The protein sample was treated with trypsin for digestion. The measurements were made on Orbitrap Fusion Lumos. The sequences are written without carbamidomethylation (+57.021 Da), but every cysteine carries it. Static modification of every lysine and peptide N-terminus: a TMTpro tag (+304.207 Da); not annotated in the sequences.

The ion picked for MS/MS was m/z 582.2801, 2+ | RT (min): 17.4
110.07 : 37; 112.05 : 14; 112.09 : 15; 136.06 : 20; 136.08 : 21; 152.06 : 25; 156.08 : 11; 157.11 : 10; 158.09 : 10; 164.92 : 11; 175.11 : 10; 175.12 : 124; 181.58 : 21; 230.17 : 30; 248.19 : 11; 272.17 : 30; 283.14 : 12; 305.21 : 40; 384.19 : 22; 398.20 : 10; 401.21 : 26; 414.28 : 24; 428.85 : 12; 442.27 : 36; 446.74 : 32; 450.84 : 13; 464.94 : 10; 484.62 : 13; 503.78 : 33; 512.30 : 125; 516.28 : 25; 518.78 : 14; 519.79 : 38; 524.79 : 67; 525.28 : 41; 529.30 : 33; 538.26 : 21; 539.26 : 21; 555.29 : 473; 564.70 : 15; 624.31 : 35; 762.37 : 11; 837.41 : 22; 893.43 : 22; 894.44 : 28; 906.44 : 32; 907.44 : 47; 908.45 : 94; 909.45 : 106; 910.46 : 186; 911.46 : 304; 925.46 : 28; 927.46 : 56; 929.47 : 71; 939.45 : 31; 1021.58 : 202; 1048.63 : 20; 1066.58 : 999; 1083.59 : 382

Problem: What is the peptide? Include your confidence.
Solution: HS(+79.97)PGPER
Match probability: 95%

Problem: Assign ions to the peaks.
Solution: 175.12 (y1) | 401.21 (y3) | 555.29 (y5) | 442.27 (b1) | 157.11 (y1-H2O) | 158.09 (y1-NH3) | 384.19 (y3-NH3) | 538.26 (y5-NH3) | 624.31 (y6-H3PO4) | 414.28 (a1) | 110.07 (imm(H)) | 112.09 (imm(R-NH3)) | 305.21 (intact tag)

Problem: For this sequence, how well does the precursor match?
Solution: The deviation from the calculated m/z of 582.2801 is 0.0 ppm.